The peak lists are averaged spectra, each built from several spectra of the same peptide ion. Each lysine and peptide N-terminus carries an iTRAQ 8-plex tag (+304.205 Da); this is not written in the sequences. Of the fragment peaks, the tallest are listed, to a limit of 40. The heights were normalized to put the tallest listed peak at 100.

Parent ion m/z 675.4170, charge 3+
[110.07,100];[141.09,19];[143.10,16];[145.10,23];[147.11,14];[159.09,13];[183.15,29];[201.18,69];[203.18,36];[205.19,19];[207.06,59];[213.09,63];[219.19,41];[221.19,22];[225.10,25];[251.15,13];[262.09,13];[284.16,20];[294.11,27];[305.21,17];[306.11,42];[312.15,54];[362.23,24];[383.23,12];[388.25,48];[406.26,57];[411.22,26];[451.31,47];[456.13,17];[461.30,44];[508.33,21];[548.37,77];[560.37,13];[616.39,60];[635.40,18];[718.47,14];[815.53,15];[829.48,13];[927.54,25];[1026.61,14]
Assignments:
| m/z | ion |
|---|---|
| 110.07 | immonium H |
| 305.21 | whole tag |
| 312.15 | int PDV |
| 406.26 | b1 |
| 411.22 | int PDVV |
| 451.31 | y1 |
| 548.37 | y2 |
| 616.39 | b3 |
| 635.40 | y3 |
| 927.54 | b6 |
| 1026.61 | b7 |
Peptide matches:
1. TPLPDVVIIHSPK | 0.99
Molecular formula: C80[13C]14H158N22[15N]2O24 | Theoretical neutral mass: 2023.2291 Da | Matched intensity: 39% | Residues whose order the peaks leave open: P2-L3, P4-V6, I8-H10

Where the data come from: The sample was taken from Arabidopsis thaliana. Precursors were fragmented using HCD.